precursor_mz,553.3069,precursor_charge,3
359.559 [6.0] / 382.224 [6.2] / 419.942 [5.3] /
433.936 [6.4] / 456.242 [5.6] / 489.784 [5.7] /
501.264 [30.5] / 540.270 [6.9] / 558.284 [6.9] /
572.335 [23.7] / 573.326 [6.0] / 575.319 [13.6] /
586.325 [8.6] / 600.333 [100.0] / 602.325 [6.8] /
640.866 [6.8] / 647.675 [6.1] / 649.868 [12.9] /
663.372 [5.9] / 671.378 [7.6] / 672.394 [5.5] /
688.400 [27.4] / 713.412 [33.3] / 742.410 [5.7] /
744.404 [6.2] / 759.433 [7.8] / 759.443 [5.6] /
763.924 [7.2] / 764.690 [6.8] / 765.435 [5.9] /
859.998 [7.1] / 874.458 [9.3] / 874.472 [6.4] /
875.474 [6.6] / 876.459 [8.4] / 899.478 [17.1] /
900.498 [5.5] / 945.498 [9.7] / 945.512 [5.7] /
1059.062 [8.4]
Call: VRMNVLADALKSINN
Reliability: 99%
Next best: -
PTMs: none
Precursor error: +0.4 ppm
Intensity explained: 66%
Neutral mass: 1656.899 Da
Peak labels: {"b4": 501.264, "y5-NH3": 558.284, "a5": 572.335, "y5": 575.319, "b5": 600.333, "b12-H2O++": 640.866, "b12++": 649.868, "y6-NH3": 671.378, "y6": 688.400, "b6": 713.412, "y7-NH3": 742.410, "y7": 759.433, "y8": 874.458, "b8": 899.478, "y9": 945.498}

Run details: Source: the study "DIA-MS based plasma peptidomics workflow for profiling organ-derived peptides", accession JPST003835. The sample was sourced from Mus musculus. The sample: material: liver; extract: endogenous peptide extract. Take into account that no protease digestion was applied to these peptides. For these measurements the instrument was timsTOF HT.